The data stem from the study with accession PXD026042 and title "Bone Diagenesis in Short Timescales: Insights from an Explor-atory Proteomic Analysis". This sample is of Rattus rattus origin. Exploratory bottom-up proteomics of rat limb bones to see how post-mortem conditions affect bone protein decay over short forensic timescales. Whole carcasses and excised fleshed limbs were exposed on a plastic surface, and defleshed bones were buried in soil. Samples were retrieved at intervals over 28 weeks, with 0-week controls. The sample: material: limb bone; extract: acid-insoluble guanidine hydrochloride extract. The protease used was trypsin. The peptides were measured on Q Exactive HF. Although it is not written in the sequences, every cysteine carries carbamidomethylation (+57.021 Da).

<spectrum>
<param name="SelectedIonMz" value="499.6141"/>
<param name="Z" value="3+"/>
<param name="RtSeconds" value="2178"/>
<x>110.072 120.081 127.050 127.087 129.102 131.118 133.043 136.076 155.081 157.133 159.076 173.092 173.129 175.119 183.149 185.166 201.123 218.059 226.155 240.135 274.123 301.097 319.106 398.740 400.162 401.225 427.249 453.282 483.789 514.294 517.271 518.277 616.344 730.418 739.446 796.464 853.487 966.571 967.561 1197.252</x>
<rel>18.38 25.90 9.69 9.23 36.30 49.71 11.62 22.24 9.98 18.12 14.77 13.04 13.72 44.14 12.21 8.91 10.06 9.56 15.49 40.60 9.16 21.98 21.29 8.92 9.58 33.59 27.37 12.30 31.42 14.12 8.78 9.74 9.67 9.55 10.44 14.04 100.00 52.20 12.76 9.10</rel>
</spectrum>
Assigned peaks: imm C(cam) = 133.043, y_1 = 175.119, b_2 = 274.123, internal-CGT-H2O = 301.097, internal-CGT = 319.106, y_7++ = 398.740, y_8++ = 427.249, y_9++ = 483.789, y_4 = 514.294, y_6 = 739.446, y_7 = 796.464, y_8 = 853.487, y_9 = 966.571
Possible sequences:
1) LCGTVLGGPKLPER (near certain, 99%)
PTMs: only the fixed ones; Formula: C65H113N19O19S; Calculated mass: 1495.8181 Da; Share of listed intensity explained: 45%; Bonds covered: 7 of 13; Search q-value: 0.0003; Precursor neutral mass: 1495.820 Da; Order not shown by the fragments: L1-C2, G3-V5, P9-K10, L11-E13